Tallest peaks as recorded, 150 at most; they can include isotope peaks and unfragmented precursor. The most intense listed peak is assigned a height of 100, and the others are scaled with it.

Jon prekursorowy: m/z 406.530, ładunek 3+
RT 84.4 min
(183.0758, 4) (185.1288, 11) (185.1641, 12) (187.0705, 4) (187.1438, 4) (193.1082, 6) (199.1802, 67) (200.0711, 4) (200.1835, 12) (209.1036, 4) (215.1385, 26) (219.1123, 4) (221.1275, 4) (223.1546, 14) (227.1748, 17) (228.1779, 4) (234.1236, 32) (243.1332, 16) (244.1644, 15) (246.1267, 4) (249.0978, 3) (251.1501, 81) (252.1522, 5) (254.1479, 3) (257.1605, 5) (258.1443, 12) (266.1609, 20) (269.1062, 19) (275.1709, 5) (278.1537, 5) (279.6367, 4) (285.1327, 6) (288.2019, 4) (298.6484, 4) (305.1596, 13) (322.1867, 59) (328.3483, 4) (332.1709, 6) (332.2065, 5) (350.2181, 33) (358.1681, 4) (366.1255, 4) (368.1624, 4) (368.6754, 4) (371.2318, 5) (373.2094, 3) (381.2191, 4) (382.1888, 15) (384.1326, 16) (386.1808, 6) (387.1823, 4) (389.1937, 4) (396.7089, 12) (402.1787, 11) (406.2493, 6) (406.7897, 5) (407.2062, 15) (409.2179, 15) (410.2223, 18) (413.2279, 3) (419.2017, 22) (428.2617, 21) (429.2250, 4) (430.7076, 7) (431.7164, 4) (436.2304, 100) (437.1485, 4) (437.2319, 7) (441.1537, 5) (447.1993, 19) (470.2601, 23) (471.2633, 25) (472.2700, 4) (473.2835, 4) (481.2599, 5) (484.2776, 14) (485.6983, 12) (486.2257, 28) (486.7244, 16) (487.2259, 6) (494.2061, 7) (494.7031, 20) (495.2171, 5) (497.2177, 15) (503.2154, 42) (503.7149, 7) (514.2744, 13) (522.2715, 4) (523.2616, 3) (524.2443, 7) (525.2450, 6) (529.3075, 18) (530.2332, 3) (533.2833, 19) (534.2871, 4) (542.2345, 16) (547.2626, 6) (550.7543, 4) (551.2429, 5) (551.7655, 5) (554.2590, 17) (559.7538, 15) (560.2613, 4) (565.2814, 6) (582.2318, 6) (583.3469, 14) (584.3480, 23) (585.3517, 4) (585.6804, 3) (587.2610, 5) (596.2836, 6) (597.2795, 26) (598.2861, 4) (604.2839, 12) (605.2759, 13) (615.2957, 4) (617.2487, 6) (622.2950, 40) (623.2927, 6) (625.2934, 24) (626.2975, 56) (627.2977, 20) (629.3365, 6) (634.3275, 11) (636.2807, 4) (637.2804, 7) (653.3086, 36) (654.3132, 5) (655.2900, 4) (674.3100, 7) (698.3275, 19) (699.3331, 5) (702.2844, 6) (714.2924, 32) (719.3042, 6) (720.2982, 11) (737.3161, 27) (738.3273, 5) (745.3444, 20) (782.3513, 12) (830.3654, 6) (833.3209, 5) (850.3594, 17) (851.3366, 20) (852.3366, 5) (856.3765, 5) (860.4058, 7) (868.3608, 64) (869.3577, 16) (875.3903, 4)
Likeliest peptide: VLHMDGENFR 99%
PTMs: none
Formula: C52H80N16O16S
Calculated mass: 1216.5659 Da
Explained intensity: 37%
Backbone bonds with an ion: 8 of 9
Protein's organism: Homo sapiens
Order not fixed by the main ion series: F9-R10
Marked peaks: 185.1641 -> a2, 298.6484 -> b5^2, 305.1596 -> y2-NH3, 322.1867 -> y2, 332.2065 -> b3-H2O, 350.2181 -> b3, 382.1888 -> LHM internal, 384.1326 -> HMD internal, 419.2017 -> y3-NH3, 436.2304 -> y3, 437.2319 -> y3 iso1, 441.1537 -> HMDG internal, 481.2599 -> b4, 494.2061 -> y8-H2O^2, 494.7031 -> y8-NH3^2, 497.2177 -> LHMD internal, 503.2154 -> y8^2, 503.7149 -> y8^2 iso1, 547.2626 -> y4-H2O, 550.7543 -> y9-H2O^2, 551.2429 -> y9-NH3^2, 559.7538 -> y9^2, 596.2836 -> b5, 604.2839 -> y5-H2O, 605.2759 -> y5-NH3, 622.2950 -> y5, 623.2927 -> y5 iso1, 653.3086 -> b6, 654.3132 -> b6 iso1, 719.3042 -> y6-H2O, 720.2982 -> y6-NH3, 737.3161 -> y6, 782.3513 -> b7, 850.3594 -> y7-H2O, 851.3366 -> y7-NH3, 852.3366 -> y7-NH3 iso1, 868.3608 -> y7, 869.3577 -> y7 iso1

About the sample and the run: The specimen is from Homo sapiens. Sample conditions: material: cell lysate tryptic digest; method: 1D RP UHPLC-MS/MS, 600 min gradient. Peptide fragmentation: HCD.